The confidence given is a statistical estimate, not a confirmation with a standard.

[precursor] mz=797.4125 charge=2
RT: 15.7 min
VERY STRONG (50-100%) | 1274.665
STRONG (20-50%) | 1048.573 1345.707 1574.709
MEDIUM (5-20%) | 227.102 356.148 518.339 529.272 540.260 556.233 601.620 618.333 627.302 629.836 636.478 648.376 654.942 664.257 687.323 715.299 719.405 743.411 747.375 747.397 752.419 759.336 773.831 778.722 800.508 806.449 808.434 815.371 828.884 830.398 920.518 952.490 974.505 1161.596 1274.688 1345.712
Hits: {"TFAPEEISAM(+57.02)VLTK": "35%"}
Measured neutral mass: 1592.810 Da
Annotated peaks:
- y11, 1274.665
- y12, 1345.707
- y9, 1048.573
- y6, 719.405
- y7, 806.449
- int PEE, 356.148
- y5, 648.376
- int PEEISA, 627.302

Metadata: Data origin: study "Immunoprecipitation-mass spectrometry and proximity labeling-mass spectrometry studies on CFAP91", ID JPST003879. The sample comes from Mus musculus. The sample: method: nanoLC-MS/MS, timsTOF Pro. Digestion was done with trypsin.